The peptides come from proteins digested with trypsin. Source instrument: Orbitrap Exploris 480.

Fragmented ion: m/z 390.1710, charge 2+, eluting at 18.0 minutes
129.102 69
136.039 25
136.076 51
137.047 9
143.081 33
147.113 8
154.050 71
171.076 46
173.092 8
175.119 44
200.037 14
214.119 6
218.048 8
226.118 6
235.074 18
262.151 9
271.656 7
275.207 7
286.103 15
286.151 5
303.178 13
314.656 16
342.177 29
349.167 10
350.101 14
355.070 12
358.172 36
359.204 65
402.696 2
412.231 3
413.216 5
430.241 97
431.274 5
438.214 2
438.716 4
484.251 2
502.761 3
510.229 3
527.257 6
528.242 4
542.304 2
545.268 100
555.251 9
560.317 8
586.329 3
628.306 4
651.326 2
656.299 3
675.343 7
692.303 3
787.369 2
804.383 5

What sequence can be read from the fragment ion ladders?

Precursor m/z = 390.1710, charge = 2+, neutral mass = 778.327 Da.

y series (read from the C-terminus; start 19.018, water plus a proton):
y1 175.119: +156.101 = R
y2 262.151: +87.032 = S
y3 359.204: +97.053 = P
y4 430.241: +71.037 = A
y5 545.268: +115.027 = D
y6 692.303: +147.035 = M(+15.99)
End of the y ladder to MH+: 87.03 = S

b ladder from the N-terminus, baseline proton = 1.007:
b2 235.074: +234.067 = a gap, perhaps M(+15.99) + S
b3 350.101: +115.027 = D

The matched sequence, SM(+15.99)DAPSR, has a theoretical mass of 778.328 Da.

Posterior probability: 99%
Peak identities:
* 171.076 = b2-CH4SO
* 175.119 = y1
* 235.074 = b2
* 262.151 = y2
* 286.103 = b3-CH4SO
* 342.177 = y3-NH3
* 350.101 = b3
* 358.172 = precursor-CH4SO++
* 359.204 = y3
* 412.231 = y4-H2O
* 413.216 = y4-NH3
* 430.241 = y4
* 527.257 = y5-H2O
* 528.242 = y5-NH3
* 545.268 = y5
* 628.306 = y6-CH4SO
* 692.303 = y6